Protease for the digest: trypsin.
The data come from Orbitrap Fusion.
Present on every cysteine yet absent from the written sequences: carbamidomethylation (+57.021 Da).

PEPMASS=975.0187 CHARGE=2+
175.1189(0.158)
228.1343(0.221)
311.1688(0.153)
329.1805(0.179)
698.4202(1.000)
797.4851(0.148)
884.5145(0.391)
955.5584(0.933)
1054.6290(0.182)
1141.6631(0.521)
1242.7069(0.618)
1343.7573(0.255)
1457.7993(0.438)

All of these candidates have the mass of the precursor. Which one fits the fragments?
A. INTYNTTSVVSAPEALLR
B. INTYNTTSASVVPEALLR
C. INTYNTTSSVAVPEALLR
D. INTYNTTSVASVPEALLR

Answer D: INTYNTTSVASVPEALLR.

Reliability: 99%
Fragment matches: y1 +R 175.1189, y6 698.4202, y7 +V 797.4851, y8 +S 884.5145, y9 +A 955.5584, y10 +V 1054.6290, y11 +S 1141.6631, y12 +T 1242.7069, y13 +T 1343.7573, y14 +N 1457.7993, b2 +IN 228.1343, b3 +T 329.1805, b3-18 311.1688